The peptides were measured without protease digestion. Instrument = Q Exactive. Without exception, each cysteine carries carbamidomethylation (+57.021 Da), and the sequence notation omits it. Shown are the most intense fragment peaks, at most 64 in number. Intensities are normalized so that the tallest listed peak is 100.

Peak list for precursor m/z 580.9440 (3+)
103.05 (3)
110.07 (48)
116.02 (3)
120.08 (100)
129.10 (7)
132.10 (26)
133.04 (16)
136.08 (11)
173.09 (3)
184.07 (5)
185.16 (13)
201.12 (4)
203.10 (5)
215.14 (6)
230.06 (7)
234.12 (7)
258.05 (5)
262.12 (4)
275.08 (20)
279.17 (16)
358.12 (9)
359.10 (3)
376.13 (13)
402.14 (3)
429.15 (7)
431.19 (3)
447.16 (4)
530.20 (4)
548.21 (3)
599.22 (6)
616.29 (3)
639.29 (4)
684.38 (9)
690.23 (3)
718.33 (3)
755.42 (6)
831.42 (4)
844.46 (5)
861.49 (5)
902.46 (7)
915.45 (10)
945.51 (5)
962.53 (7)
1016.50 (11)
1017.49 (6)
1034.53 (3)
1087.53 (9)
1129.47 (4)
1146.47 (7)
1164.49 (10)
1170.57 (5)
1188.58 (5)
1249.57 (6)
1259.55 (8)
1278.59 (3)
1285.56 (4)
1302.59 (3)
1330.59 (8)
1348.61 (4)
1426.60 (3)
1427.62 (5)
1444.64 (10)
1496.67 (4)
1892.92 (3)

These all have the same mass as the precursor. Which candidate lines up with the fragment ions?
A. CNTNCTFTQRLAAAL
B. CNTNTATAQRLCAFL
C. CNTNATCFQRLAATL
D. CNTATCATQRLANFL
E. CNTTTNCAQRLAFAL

Choice D (CNTATCATQRLANFL). Matches (b and y ions) = 3 for A, 5 for B, 3 for C, 11 for D and 3 for E.

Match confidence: 99%
Peak assignments: 120.08 = F immonium, 132.10 = y1, 133.04 = a1, 173.09 = TA internal, 234.12 = NF-28 internal, 258.05 = b2-17, 262.12 = NF internal, 275.08 = b2, 279.17 = y2, 358.12 = b3-18, 359.10 = b3-17, 376.13 = b3, 429.15 = b4-18, 447.16 = b4, 530.20 = b5-18, 548.21 = b5, 639.29 = b11^2, 690.23 = b6-18, 844.46 = y7-17, 861.49 = y7, 945.51 = y8-17, 962.53 = y8, 1146.47 = b10-18, 1164.49 = b10, 1259.55 = b11-18, 1330.59 = b12-18, 1348.61 = b12, 1444.64 = b13-18